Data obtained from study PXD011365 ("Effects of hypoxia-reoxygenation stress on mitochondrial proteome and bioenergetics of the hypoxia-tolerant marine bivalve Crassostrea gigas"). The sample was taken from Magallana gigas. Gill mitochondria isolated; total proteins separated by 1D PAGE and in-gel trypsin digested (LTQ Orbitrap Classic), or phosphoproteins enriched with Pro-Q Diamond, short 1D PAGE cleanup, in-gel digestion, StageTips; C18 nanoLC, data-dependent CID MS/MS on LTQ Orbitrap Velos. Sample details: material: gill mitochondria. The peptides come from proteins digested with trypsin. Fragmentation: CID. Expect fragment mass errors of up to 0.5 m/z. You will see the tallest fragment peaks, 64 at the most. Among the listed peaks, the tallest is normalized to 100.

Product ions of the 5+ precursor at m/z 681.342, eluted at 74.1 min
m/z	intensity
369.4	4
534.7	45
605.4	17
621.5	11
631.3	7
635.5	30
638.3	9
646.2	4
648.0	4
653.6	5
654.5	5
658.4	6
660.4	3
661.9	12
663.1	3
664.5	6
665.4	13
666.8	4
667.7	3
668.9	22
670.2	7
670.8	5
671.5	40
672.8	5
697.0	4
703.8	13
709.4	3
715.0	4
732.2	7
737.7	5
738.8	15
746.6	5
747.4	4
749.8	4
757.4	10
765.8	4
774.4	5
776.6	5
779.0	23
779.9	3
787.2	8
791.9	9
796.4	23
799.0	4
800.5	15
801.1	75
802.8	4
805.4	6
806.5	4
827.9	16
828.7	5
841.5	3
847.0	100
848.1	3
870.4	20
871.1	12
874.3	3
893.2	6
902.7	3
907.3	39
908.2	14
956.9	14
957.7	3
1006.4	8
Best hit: GM(ox)SSTLAEKEDNIVVPDLREHLFGPLEFSR [very likely, 90%]
Modified residues: oxidation on M2 | Elemental formula: C149H236N40O49S | Monoisotopic mass: 3401.6926 Da | Bonds covered: 6 of 29 | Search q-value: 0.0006
Ion assignments: 605.4: y15+++, 638.3: y16+++, 671.5: y17+++, 801.1: y13++, 805.4: y7, 806.5: y7 iso1, 871.1: y22+++, 907.3: y15++, 956.9: y16++, 1006.4: y17++